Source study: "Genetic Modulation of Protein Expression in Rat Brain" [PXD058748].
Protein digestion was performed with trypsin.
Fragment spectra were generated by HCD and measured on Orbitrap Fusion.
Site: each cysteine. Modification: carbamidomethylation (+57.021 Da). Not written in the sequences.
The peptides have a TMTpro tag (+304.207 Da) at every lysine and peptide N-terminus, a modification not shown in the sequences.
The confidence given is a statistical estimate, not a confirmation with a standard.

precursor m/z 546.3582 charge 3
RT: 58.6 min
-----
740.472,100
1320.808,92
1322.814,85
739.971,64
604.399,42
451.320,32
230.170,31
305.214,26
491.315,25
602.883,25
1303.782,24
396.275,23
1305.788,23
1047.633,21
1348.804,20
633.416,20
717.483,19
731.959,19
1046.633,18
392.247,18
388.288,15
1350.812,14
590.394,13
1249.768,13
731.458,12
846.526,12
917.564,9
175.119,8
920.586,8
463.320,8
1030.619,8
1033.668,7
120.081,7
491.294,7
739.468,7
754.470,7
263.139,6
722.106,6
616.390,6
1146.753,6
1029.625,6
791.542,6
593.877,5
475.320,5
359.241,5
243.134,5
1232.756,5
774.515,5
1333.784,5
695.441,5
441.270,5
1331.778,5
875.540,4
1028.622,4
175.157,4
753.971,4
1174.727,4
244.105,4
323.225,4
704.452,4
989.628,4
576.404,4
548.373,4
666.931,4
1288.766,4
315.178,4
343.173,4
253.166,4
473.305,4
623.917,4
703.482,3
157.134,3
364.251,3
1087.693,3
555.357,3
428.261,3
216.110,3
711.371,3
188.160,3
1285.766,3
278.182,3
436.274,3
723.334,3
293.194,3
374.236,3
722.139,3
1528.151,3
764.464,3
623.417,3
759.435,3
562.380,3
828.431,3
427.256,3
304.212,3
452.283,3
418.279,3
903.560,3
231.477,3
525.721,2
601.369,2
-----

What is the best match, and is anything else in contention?
SVLLEAIRK, very strong

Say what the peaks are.
y2++ 304.212; tag ion 305.214; a1+ 364.251; b1+ 392.247; y4++ 396.275; int LLEA 427.256; y1+ 451.320; y5-NH3++ 452.283; a2+ 463.320; b2-H2O+ 473.305; b2+ 491.315; a3+ 576.404; y2-NH3+ 590.394; b8++ 593.877; b3+ 604.399; y8++ 623.417; y8++ iso1 623.917; y3-NH3+ 703.482; b4+ 717.483; y4-NH3+ 774.515; y4+ 791.542; b5+ 846.526; y5-NH3+ 903.560; b6+ 917.564; y5+ 920.586; y6+ 1033.668; y7+ 1146.753

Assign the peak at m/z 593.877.
m/z 593.877, ion b8++, the first 8 residues (SVLLEAIR), charge 2+.